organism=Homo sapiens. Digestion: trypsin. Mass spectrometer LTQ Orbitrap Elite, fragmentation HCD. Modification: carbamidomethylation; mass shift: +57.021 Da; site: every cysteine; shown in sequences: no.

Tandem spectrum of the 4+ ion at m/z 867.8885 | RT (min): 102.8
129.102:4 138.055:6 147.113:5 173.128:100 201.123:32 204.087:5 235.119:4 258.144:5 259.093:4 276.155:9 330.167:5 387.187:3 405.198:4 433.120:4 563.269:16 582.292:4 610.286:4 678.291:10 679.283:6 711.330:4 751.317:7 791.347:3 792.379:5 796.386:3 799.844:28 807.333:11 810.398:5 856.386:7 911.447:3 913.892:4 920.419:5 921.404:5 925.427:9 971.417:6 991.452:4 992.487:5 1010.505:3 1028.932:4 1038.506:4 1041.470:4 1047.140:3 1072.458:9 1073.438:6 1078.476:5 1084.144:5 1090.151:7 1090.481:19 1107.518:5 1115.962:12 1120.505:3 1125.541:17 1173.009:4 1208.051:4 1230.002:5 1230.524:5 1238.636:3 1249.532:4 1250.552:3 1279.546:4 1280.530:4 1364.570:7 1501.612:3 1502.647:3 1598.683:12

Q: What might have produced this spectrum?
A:
1. SLEETLHTVDLSSDDDLPHDEEALEDSAEEK - 99%

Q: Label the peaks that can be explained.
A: 173.128 (a2) | 201.123 (b2) | 799.844 (y14^2+) | 1090.481 (y29^3+ 13C) | 1125.541 (b10) | 563.269 (y5) | 1598.683 (y14) | 1115.962 (y20^2+) | 807.333 (y7) | 678.291 (y6) | 1072.458 (y19^2+) | 276.155 (y2) | 856.386 (y15^2+) | 1090.151 (y29^3+) | 751.317 (y13^2+) | 1364.570 (y12) | 971.417 (y17^2+) | 147.113 (y1) | 810.398 (b7) | 992.487 (b9-18) | 1107.518 (b10-18) | 330.167 (b3) | 258.144 (y2-18) | 920.419 (y8) | 1230.524 (b22-18^2+) | 792.379 (b7-18) | 1230.002 (y22^2+) | 1249.532 (y11) | 991.452 (y9) | 1028.932 (y18^2+) | 235.119 (int(PH)) | 913.892 (y16^2+) | 259.093 (int(EE)) | 433.120 (int(SDDD)) | 129.102 (y1-18) | 405.198 (y3) | 1279.546 (y23^2+) | 1010.505 (b9) | 911.447 (b8) | 1501.612 (y13) | 1238.636 (b11) | 1120.505 (y10) | 791.347 (y14-17^2+) | 1047.140 (y28^3+) | 387.187 (y3-18)

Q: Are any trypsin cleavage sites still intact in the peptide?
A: Count: 0.

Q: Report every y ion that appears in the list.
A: y1, y2, y3, y5, y6, y7, y8, y9, y10, y11, y12, y13, y14, y15, y16, y17, y18, y19, y20, y22, y23, y28 and y29.

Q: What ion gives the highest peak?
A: m/z 173.128, ion a2, the first 2 residues (SL), charge 1+, minus CO.